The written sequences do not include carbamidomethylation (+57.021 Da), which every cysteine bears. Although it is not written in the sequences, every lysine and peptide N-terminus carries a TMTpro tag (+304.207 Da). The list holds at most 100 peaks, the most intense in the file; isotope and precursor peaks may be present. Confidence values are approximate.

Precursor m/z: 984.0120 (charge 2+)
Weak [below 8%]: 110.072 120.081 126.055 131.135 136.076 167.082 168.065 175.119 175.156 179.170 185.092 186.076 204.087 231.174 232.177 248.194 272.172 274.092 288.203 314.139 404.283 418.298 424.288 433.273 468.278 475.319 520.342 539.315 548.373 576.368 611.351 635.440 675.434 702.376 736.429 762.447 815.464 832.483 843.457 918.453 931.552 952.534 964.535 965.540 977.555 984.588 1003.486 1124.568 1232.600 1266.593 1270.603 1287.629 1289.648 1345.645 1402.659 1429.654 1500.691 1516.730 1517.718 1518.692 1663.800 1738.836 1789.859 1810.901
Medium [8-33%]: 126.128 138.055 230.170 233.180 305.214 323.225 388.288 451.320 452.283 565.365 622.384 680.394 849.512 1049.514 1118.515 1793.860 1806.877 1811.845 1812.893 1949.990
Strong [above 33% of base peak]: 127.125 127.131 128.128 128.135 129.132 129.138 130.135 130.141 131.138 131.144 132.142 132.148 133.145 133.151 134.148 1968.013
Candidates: {"FLDYCDLNGNK": "99%"}
Modifications: only the fixed ones
Chemical formula: C75[13C]14H137N17[15N]4O26S
Calculated mass: 1966.0115 Da
Error: -1.1 ppm
Intensity explained: 77%
Backbone bonds with an ion: 10 of 10
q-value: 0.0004
Species: Python bivittatus
Explained peaks:
* 120.08 = imm F
* 126.13 = tag reporter
* 127.13 = tag reporter
* 127.13 = tag reporter
* 128.13 = tag reporter
* 128.14 = tag reporter
* 129.13 = tag reporter
* 129.14 = tag reporter
* 130.14 = tag reporter
* 130.14 = tag reporter
* 131.14 = tag reporter
* 131.14 = tag reporter
* 131.14 = tag reporter
* 132.14 = tag reporter
* 132.15 = tag reporter
* 133.15 = tag reporter
* 133.15 = tag reporter
* 134.15 = tag reporter
* 136.08 = imm Y
* 305.21 = whole tag
* 424.29 = a1
* 451.32 = y1
* 452.28 = b1
* 565.37 = b2
* 622.38 = y3
* 680.39 = b3
* 736.43 = y4
* 815.46 = a4
* 832.48 = y5-NH3
* 843.46 = b4
* 849.51 = y5
* 964.54 = y6
* 1003.49 = b5
* 1118.52 = b6
* 1124.57 = y7
* 1270.60 = y8-NH3
* 1287.63 = y8
* 1345.65 = b8
* 1402.66 = b9

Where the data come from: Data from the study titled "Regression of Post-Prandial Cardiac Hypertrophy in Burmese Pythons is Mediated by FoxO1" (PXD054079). Sampled organism(s): Python bivittatus. Sample details: material: heart ventricle tissue; mixed: pooled feeding timepoints (TMT multiplex). The peptides come from proteins digested with trypsin. Acquisition was done on Q Exactive HF-X. The peak lists were processed by MaxQuant, which moves fragments of known charge to their 1+ m/z.